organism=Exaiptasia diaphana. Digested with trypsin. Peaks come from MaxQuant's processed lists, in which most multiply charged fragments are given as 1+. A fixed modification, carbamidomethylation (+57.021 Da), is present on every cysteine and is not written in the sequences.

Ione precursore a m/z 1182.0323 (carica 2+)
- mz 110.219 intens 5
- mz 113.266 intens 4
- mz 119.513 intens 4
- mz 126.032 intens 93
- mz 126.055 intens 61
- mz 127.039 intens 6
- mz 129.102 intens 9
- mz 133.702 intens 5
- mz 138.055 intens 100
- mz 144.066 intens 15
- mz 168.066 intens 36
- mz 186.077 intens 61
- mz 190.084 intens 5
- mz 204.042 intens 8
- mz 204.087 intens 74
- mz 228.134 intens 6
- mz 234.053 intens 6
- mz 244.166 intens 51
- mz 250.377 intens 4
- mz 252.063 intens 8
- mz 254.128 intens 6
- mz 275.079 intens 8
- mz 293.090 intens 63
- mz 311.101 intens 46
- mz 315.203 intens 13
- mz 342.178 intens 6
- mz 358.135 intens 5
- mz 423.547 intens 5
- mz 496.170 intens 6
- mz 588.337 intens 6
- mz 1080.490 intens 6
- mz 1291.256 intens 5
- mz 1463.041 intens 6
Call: INNEDLNNNNQENM(ox)TSSVAPK as its M+1 isotope
Confidence: strong, 85%
Monoisotopic mass: 2361.0503 Da | Matched intensity: 12% | Bonds covered: 5 of 20 | Observed mass: 2362.050 Da (M+1 peak) | Stretches of unproven order: I1-N2, E4-T15, S16-V18, P20-K21
Assigned peaks: 129.102 y1-H2O | 228.134 b2 | 244.166 y2 | 315.203 y3 | 342.178 b3 | 588.337 y6